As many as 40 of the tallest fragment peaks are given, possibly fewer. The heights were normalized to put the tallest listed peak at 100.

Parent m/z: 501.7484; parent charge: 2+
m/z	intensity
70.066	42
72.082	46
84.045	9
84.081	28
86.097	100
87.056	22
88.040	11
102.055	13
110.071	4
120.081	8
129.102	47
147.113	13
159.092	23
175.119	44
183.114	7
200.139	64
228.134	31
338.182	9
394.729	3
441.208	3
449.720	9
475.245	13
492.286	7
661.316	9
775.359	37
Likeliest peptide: NLNWHYR, near certain, 99%
Formula: C46H63N15O11
Theoretical neutral mass: 1001.4831 Da
Error: -0.9 ppm
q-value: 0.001
Stretches of unproven order: N1-L2
Assigned peaks:
y1	175.119
y2	338.182
y3	475.245
y4	661.316
y5	775.359
b2	228.134
a1	87.056
a2	200.139
immonium L/I	86.097
immonium H	110.071
immonium W	159.092

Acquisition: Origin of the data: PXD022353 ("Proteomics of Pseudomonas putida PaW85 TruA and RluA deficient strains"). Organism(s): Pseudomonas putida KT2440. The proteins were cleaved with trypsin. Measurements were performed with LTQ Orbitrap XL as the instrument.